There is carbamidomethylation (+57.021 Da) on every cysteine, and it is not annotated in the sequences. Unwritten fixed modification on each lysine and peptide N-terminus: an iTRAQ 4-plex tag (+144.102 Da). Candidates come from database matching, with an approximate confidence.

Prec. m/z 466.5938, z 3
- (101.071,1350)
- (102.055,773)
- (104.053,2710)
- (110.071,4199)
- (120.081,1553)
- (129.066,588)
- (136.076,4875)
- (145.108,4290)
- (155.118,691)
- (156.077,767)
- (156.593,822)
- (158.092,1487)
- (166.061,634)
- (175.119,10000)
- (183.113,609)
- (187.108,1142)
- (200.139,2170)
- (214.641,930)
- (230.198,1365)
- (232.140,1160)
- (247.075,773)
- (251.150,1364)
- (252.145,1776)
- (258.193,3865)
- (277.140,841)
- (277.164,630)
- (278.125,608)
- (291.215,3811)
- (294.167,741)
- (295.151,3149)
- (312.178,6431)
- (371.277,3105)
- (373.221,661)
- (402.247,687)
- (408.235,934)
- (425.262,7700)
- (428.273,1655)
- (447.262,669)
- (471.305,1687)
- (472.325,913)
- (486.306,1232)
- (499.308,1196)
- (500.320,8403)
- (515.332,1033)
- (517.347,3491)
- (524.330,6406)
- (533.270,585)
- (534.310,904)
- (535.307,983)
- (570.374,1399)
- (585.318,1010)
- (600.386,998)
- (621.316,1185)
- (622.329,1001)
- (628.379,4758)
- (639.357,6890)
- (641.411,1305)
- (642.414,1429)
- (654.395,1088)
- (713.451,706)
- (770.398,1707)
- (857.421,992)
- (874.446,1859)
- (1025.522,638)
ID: ILEQMDVIHR [0.99]
Mods: only the fixed ones | Elemental formula: C58[13C]3H104N17[15N]O17S | Explained intensity: 66% | Measured neutral mass: 1396.760 Da | Order not shown by the fragments: none
Explained peaks: 101.07 is imm. Q, 102.06 is imm. E, 104.05 is imm. M, 110.07 is imm. H, 145.11 is tag ion, 156.59 is y2++, 158.09 is y1-NH3, 175.12 is y1, 230.20 is a1, 247.08 is internal-MD, 251.15 is internal-IH, 258.19 is b1, 294.17 is y2-H2O, 295.15 is y2-NH3, 312.18 is y2, 371.28 is b2, 408.24 is y3-NH3, 425.26 is y3, 472.33 is a3, 500.32 is b3, 524.33 is y4, 600.39 is a4, 622.33 is y5-NH3, 628.38 is b4, 639.36 is y5, 770.40 is y6, 857.42 is b6-NH3, 874.45 is b6

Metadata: The sample derives from Mus musculus. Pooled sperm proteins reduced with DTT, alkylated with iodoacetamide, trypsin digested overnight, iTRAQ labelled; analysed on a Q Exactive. Recorded for this sample: material: sperm; itraq mix: Cmtm4 knockout and wild type. Digestion: trypsin. For these measurements the instrument was Q Exactive.